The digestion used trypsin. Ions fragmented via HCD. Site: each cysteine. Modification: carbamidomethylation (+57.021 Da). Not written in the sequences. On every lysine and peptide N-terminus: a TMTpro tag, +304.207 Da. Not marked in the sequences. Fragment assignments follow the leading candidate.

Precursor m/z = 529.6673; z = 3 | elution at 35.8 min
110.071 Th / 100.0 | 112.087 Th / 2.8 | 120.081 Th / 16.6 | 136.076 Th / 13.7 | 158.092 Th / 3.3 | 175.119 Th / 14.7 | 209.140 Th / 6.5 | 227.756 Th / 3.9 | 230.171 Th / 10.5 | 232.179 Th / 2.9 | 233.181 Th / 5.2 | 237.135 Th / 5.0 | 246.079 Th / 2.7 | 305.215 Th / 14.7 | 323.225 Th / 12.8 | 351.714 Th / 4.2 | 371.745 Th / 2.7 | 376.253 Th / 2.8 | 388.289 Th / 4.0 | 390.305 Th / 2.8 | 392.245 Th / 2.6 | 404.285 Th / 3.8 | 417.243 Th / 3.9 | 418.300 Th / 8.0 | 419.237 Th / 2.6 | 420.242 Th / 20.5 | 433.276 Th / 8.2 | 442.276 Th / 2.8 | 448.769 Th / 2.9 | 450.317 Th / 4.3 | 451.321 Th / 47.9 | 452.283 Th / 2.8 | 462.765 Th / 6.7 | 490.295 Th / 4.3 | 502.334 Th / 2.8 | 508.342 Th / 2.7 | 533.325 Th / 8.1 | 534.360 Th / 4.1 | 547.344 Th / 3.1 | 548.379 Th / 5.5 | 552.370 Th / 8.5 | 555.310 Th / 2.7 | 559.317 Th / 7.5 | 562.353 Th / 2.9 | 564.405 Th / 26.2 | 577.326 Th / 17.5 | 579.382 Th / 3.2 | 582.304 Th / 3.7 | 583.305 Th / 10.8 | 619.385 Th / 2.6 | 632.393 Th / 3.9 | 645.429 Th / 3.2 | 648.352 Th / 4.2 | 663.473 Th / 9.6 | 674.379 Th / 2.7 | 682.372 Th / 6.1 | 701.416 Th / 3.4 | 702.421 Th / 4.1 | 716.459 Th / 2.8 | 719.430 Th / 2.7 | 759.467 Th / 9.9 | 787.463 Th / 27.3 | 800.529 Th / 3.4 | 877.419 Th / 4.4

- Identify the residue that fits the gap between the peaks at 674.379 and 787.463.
  With a residue mass of 113.084, leucine or isoleucine (L/I) matches the gap of 113.084.

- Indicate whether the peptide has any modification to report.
  No modification to report.

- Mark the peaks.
  y1 +K (451.321) | y2 +L (564.405) | y3 +V (663.473) | y4 +H (800.529) | b1 +Q (433.276) | b2 +G (490.295) | b3 +S (577.326) | b4 +P (674.379) | b5 +I (787.463) | b6++ +H (462.765) | b3-H2O (559.317) | a5 (759.467) | int(HV-CO) (209.140) | int(HV) (237.135) | Imm-H (110.071) | intact tag (305.215)

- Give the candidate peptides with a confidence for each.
  1. QGSPIHVLK (firm)